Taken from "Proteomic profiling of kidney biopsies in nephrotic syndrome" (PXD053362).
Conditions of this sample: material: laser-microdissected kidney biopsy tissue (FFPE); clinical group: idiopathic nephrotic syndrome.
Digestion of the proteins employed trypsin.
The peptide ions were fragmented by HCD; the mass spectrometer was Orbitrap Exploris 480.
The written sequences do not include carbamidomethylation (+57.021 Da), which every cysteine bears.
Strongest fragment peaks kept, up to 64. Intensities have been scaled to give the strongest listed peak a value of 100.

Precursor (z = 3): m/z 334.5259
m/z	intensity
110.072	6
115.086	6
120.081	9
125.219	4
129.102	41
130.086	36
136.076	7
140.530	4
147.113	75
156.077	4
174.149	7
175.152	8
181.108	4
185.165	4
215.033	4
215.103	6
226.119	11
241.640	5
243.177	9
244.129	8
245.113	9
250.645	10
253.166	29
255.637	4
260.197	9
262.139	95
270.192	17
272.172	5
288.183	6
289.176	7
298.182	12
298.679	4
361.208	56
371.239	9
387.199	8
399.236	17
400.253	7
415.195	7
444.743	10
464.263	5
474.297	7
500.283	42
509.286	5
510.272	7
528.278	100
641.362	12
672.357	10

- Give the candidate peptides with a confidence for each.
  LREEIVDK
Confidence: very high

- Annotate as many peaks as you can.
  528.278 b_4+, 262.139 y_2+, 147.113 y_1+, 361.208 y_3+, 500.283 a_4+, 129.102 y_1-H2O+, 130.086 y_1-NH3+, 253.166 b_2-NH3+, 270.192 b_2+, 399.236 b_3+, 641.362 b_5+, 444.743 y_7++, 245.113 y_2-NH3+, 371.239 a_3+, 244.129 y_2-H2O+, 415.195 internal REE, 474.297 y_4+, 510.272 b_4-H2O+, 215.103 internal VD, 181.108 y_3++, 255.637 b_4-H2O++